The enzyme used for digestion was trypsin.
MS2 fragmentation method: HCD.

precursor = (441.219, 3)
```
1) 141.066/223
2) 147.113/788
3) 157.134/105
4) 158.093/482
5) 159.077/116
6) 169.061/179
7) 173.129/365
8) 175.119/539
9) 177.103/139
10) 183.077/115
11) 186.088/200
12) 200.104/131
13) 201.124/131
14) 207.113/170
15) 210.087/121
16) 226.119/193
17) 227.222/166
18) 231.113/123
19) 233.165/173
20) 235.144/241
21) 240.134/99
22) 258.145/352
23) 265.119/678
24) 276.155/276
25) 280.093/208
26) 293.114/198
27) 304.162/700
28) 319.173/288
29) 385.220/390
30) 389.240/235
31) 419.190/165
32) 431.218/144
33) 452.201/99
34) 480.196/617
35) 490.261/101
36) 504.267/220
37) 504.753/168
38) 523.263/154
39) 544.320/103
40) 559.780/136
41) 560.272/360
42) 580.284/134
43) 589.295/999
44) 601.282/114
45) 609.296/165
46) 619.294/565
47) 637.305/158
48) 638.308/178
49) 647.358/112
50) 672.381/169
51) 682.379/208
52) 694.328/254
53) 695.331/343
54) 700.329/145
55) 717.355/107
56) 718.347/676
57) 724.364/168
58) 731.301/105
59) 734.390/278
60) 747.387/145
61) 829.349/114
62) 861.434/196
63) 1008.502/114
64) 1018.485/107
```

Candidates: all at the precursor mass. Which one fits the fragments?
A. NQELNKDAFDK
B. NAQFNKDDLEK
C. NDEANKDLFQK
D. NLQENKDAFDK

B, that is, NAQFNKDDLEK.

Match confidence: secure, 99%
Explained peaks: 147.113 is y1, 158.093 is a2, 169.061 is b2-17, 186.088 is b2, 258.145 is y2-18, 276.155 is y2, 389.240 is y3, 431.218 is y7(2+), 504.267 is y4, 504.753 is y8(2+), 559.780 is y9-18(2+), 560.272 is y9-17(2+), 601.282 is y5-18, 619.294 is y5, 747.387 is y6, 861.434 is y7, 1008.502 is y8